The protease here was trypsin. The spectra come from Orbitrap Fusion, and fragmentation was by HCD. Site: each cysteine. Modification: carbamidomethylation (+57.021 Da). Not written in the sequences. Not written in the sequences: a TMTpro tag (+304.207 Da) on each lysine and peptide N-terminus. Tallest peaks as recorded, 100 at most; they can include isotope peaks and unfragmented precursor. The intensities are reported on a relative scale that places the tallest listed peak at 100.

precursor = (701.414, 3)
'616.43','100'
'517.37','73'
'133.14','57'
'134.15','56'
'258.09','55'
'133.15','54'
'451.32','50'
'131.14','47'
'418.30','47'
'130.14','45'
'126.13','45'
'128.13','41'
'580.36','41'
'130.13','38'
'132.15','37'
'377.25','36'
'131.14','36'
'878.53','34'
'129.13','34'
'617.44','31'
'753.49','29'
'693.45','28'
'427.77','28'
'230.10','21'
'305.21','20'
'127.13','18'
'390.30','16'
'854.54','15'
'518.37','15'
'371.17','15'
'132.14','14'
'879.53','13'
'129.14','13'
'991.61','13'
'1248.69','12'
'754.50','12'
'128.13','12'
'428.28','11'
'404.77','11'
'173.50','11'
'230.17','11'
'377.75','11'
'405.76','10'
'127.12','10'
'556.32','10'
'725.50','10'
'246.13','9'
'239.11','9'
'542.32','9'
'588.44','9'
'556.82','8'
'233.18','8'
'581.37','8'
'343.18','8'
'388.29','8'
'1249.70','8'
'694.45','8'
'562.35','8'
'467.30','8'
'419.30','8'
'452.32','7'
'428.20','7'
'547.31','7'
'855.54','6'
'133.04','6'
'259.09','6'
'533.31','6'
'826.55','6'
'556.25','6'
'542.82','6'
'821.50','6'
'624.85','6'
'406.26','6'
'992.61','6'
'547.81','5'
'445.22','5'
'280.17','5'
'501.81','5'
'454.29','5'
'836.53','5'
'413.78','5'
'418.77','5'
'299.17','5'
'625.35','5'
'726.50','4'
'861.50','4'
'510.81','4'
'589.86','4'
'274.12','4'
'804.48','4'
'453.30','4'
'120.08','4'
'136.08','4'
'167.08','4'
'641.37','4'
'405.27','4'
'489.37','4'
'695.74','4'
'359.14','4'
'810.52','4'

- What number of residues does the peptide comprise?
  It contains 13 residues.

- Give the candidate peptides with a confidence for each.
  IVVHTPCIGQLEK - 99%

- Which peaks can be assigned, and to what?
  126.13: reporter | 127.12: reporter | 127.13: reporter | 128.13: reporter | 128.13: reporter | 129.13: reporter | 129.14: reporter | 130.13: reporter | 130.14: reporter | 131.14: reporter | 131.14: reporter | 132.14: reporter | 132.15: reporter | 133.04: immonium C(cam) | 133.14: reporter | 133.15: reporter | 134.15: reporter | 230.10: internal-PC-CO | 239.11: internal-HT | 246.13: internal-CI-CO | 258.09: internal-PC | 259.09: internal-PC M+1 | 274.12: internal-CI | 299.17: internal-IGQ | 305.21: tag ion | 359.14: internal-TPC | 371.17: internal-PCI | 377.25: b4 2+ | 377.75: b4 2+ M+1 | 390.30: a1 | 418.30: b1 | 418.77: b5-H2O 2+ | 419.30: b1 M+1 | 427.77: b5 2+ | 428.20: internal-PCIG | 428.28: b5 2+ M+1 | 451.32: y1 | 452.32: y1 M+1 | 467.30: b6-H2O 2+ | 489.37: a2 | 517.37: b2 | 518.37: b2 M+1 | 547.31: b7-H2O 2+ | 547.81: b7-H2O 2+ M+1 | 556.25: internal-PCIGQ | 556.32: b7 2+ | 556.82: b7 2+ M+1 | 562.35: y2-H2O | 580.36: y2 | 581.37: y2 M+1 | 588.44: a3 | 616.43: b3 | 617.44: b3 M+1 | 624.85: y8 2+ | 625.35: y8 2+ M+1 | 641.37: b9 2+ | 693.45: y3 | 694.45: y3 M+1 | 695.74: precursor-NH3 3+ | 725.50: a4 | 726.50: a4 M+1 | 753.49: b4 | 754.50: b4 M+1 | 804.48: y4-NH3 | 821.50: y4 | 826.55: a5 | 836.53: b5-H2O | 854.54: b5 | 855.54: b5 M+1 | 861.50: y5-NH3 | 878.53: y5 | 879.53: y5 M+1 | 991.61: y6 | 992.61: y6 M+1 | 1248.69: y8 | 1249.70: y8 M+1

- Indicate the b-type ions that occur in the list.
  b1, b2, b3, b4, b5, b7 and b9.

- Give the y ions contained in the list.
  y1, y2, y3, y4, y5, y6 and y8.

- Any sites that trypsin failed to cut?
  None.

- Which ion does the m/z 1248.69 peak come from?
  Ion: y8. m/z: 1248.69. Corresponds to the last 8 residues (PCIGQLEK), charge 1+.